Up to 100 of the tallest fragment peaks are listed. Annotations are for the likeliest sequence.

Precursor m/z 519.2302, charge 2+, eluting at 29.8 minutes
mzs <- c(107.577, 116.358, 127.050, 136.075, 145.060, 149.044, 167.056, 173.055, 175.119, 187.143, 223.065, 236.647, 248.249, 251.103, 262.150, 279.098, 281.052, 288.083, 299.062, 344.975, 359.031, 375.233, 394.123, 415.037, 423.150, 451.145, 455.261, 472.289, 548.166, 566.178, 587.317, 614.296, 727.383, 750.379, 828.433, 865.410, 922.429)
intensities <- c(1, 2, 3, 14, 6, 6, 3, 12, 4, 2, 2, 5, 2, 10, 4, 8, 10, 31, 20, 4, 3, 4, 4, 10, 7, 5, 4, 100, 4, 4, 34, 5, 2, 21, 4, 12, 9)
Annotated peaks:
y(1) +R 175.119
y(2) +S 262.150
y(3) +L 375.233
y(4) +P 472.289
y(4)++ 236.647
y(5) +D 587.317
y(6) +Y 750.379
y(7) +D 865.410
y(8) +G 922.429
b(2) +N(+0.98)G 173.055
b(3) +D 288.083
b(4) +Y 451.145
b(5) +D 566.178
y(4)-NH3 455.261
b(5)-H2O 548.166
a(2) 145.060
a(4) 423.150
int DY-CO 251.103
int DY 279.098
int DYD 394.123
Imm-Y 136.075
Putative peptide: N(+0.98)GDYDPLSR
Confidence in the match: 0.99
Modifications: deamidation on N1
Chemical formula: C43H64N12O18
Theoretical neutral mass: 1036.4462 Da
Error: -0.3 ppm
Share of listed intensity explained: 79%
Bonds covered: 8 of 8
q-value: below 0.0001
Taxon: Ferrimicrobium acidiphilum
Precursor neutral mass: 1036.446 Da

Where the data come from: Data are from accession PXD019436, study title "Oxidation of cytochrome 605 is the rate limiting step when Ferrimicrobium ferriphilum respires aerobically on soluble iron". The sample under study is from Ferrimicrobium acidiphilum DSM 19497. The proteins had been digested by trypsin. Instrument: Orbitrap Fusion, HCD.